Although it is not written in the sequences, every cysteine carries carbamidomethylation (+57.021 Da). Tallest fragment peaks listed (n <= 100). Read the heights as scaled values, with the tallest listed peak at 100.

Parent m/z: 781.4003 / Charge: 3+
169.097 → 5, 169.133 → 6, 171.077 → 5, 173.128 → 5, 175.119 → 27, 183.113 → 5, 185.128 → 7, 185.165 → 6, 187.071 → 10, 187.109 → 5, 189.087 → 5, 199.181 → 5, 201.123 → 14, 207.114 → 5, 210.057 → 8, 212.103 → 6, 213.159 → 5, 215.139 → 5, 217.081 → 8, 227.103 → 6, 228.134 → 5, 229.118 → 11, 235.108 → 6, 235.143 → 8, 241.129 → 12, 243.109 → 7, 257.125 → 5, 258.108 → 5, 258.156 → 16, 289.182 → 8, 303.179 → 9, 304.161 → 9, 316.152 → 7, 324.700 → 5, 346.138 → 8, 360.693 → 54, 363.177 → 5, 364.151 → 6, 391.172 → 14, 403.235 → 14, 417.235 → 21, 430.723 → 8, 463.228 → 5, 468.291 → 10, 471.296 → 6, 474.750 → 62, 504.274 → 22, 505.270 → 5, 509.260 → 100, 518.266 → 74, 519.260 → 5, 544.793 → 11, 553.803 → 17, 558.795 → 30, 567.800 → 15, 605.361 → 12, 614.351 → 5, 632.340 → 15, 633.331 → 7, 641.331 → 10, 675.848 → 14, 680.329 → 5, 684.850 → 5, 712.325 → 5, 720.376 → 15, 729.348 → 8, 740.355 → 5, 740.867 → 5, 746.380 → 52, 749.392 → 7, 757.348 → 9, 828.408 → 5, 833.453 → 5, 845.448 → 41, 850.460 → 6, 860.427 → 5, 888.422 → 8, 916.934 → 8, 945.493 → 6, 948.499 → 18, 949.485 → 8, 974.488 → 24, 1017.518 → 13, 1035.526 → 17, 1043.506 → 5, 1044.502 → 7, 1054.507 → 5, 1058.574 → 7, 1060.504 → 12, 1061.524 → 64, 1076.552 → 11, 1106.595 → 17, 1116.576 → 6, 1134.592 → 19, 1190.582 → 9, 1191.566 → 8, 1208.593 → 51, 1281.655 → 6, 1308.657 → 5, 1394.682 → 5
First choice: TRPLHDLDSVFSEVNQTVER (99%)
Elemental formula: C100H160N30O35 | Error: +5.5 ppm | Explained intensity: 78% | Backbone bonds with an ion: 17 of 19 | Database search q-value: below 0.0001 | Protein match: Matrin-type domain-containing protein (prp-9, Q22469) | Position in protein: 202-221 | Order not fixed by the main ion series: T1-R2, P3-L4
Assignments: 169.097 [int. SV-H2O], 173.128 [int. TV-CO], 175.119 [y1], 183.113 [int. TV-H2O], 187.109 [int. SV], 189.087 [int. SE-CO], 201.123 [int. TV], 207.114 [int. FS-CO], 217.081 [int. SE], 229.118 [int. DL], 235.108 [int. FS], 241.129 [b2-NH3], 243.109 [int. NQ], 258.156 [b2], 303.179 [b5 2+], 304.161 [y2], 316.152 [int. LDS], 346.138 [int. FSE-H2O], 360.693 [b6 2+], 364.151 [int. FSE], 403.235 [y3], 417.235 [b7 2+], 463.228 [int. PLHD], 468.291 [b4], 474.750 [b8 2+], 504.274 [y4], 509.260 [b9-H2O 2+], 518.266 [b9 2+], 558.795 [b10-H2O 2+], 567.800 [b10 2+], 605.361 [b5], 632.340 [y5], 641.331 [b11 2+], 675.848 [b12-H2O 2+], 684.850 [b12 2+], 720.376 [b6], 729.348 [y6-NH3], 740.355 [b13-H2O 2+], 740.867 [b13-NH3 2+], 746.380 [y6], 833.453 [b7], 845.448 [y7], 860.427 [y15-H2O 2+], 948.499 [b8], 974.488 [y8], 1017.518 [b9-H2O], 1035.526 [b9], 1043.506 [y9-H2O], 1044.502 [y9-NH3], 1061.524 [y9], 1106.595 [a10], 1116.576 [b10-H2O], 1134.592 [b10], 1190.582 [y10-H2O], 1191.566 [y10-NH3], 1208.593 [y10], 1281.655 [b11], 1394.682 [y12]

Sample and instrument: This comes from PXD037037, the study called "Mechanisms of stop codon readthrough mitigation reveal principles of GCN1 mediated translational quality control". Species listed for the study: Caenorhabditis elegans and Homo sapiens. Digestion enzyme: trypsin. The measurements used Q Exactive HF as the mass spectrometer and HCD for fragmentation.